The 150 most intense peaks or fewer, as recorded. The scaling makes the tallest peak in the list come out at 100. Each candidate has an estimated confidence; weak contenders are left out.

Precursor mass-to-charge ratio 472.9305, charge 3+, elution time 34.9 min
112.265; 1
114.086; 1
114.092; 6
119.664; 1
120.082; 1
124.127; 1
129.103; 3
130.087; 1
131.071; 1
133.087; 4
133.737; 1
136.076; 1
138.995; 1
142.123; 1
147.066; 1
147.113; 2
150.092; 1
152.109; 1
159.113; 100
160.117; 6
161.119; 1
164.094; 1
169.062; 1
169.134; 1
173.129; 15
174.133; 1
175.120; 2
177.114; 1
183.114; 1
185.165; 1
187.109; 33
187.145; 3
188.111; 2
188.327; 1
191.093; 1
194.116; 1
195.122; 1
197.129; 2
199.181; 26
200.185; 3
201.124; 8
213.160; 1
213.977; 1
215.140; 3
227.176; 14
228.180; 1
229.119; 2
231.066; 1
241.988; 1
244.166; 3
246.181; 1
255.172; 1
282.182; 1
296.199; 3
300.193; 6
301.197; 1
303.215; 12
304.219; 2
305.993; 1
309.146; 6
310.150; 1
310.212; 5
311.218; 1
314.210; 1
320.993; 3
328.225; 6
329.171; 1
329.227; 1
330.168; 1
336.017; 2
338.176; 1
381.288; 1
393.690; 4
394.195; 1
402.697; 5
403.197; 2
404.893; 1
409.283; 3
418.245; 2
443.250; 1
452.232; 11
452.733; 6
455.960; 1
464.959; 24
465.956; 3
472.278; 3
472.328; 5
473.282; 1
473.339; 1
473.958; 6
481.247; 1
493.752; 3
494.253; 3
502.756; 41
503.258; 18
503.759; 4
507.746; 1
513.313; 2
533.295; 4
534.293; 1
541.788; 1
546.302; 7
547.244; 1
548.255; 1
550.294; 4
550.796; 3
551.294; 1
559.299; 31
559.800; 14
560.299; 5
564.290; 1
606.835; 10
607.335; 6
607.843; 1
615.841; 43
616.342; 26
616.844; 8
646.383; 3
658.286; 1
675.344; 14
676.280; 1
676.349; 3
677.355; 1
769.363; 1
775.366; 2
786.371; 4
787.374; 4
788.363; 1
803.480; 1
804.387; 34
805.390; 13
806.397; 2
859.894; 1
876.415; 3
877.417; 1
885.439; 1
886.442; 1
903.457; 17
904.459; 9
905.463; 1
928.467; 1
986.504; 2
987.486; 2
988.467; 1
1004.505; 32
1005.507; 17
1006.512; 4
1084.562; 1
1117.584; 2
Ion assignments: y1 = 147.11, y2 = 303.22, y2 2+ = 152.11, y3 = 418.25, y4 = 546.30, y5 = 675.34, y5 2+ = 338.18, y6 = 804.39, y6 2+ = 402.70, y7 = 903.46, y7 2+ = 452.23, y8 = 1004.51, y8 2+ = 502.76, y9 = 1117.58, y9 2+ = 559.30, y10 2+ = 615.84, b2 = 187.11, b3 = 300.19, y1-H2O = 129.10, y1-NH3 = 130.09, y5-H2O 2+ = 329.17, y6-H2O = 786.37, y6-H2O 2+ = 393.69, y7-H2O = 885.44, y8-NH3 = 987.49, y8-H2O 2+ = 493.75, y9-H2O 2+ = 550.29, y10-H2O 2+ = 606.84, b3-H2O = 282.18, a2 = 159.11, int. TV-CO = 173.13, int. TV-H2O = 183.11, int. VL-CO = 185.17, int. LT-CO = 187.15, int. LT-H2O = 197.13, int. LL-CO = 199.18, int. TV = 201.12, int. VL = 213.16, int. LT = 215.14, int. LL = 227.18, int. VE = 229.12, int. LTV-H2O = 296.20, int. LLT-H2O = 310.21, int. LTV = 314.21, int. LLT = 328.23, int. TVE = 330.17, int. LTVE = 443.25, a2 13C = 160.12, a2 13C2 = 161.12, int. TV-CO 13C = 174.13, b2 13C = 188.11, int. LL-CO 13C = 200.19, int. LL 13C = 228.18, b3 13C = 301.20, y2 13C = 304.22, int. LLT-H2O 13C = 311.22, int. LLT 13C = 329.23, y6-H2O 2+ 13C = 394.20, y6 2+ 13C = 403.20, y7 2+ 13C = 452.73, y8-H2O 2+ 13C = 494.25, y8 2+ 13C = 503.26, y8 2+ 13C2 = 503.76, y9-H2O 2+ 13C = 550.80, y9-H2O 2+ 13C2 = 551.29, y9 2+ 13C = 559.80, y9 2+ 13C2 = 560.30, y10-H2O 2+ 13C = 607.34, y10 2+ 13C = 616.34, y10 2+ 13C2 = 616.84, y5 13C = 676.35, y5 13C2 = 677.36, y6 13C = 805.39, y6 13C2 = 806.40, y7-H2O 13C = 886.44, y7 13C = 904.46, y7 13C2 = 905.46, y8 13C = 1005.51, y8 13C2 = 1006.51
Suggested sequence: SVLLTVEEQDRK (secure, 99%)
Molecular formula: C60H105N17O22; Calculated monoisotopic mass: 1415.7620 Da; Error: +5.4 ppm; Intensity explained: 85%; Bonds covered: 10 of 11; Protein match: Heat shock 70 kDa protein 13 (HSPA13, P48723); Residues: 308-319; Species: Homo sapiens; Stretches of unproven order: S1-V2

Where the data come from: The sample derives from Homo sapiens. Fragmented by HCD.